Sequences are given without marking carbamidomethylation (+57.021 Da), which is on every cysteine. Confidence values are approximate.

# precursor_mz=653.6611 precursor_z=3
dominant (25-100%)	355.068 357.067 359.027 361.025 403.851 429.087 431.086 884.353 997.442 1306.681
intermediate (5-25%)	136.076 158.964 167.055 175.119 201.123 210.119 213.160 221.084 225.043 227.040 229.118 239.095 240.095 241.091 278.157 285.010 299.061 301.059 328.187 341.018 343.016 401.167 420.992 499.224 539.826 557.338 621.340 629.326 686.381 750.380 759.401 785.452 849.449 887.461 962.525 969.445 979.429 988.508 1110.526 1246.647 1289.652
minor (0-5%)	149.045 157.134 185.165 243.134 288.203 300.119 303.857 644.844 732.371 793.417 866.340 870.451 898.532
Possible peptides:
1) ESPHGGM[+31.9898]VGIIVETVM[+15.9949]VR - 0.35
Precursor neutral mass: 1957.961 Da
Labelled peaks:
  175.119 y1
  621.340 y5
  750.380 y6
  849.449 y7
  962.525 y8
  884.353 b9
  997.442 b10
  499.224 b10^2+
  1110.526 b11
  557.338 y5-CH4SO
  686.381 y6-CH4SO
  732.371 y6-H2O
  785.452 y7-CH4SO
  898.532 y8-CH4SO
  866.340 b9-H2O
  979.429 b10-H2O
  969.445 a10

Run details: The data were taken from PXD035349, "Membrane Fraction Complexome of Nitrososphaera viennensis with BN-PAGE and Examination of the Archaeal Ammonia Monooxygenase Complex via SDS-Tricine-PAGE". Taxon: Nitrososphaera viennensis EN76. Sample details: strain: EN76; material: membrane fraction; medium: freshwater medium with ammonium chloride and pyruvate; setting: continuous bioreactor culture; extract: n-dodecyl-beta-D-maltoside solubilised membrane proteins, gel bands. Digested with trypsin. Acquired on Q Exactive HF. Processing: isotope clusters collapsed and converted to charge 1; other peaks left as measured.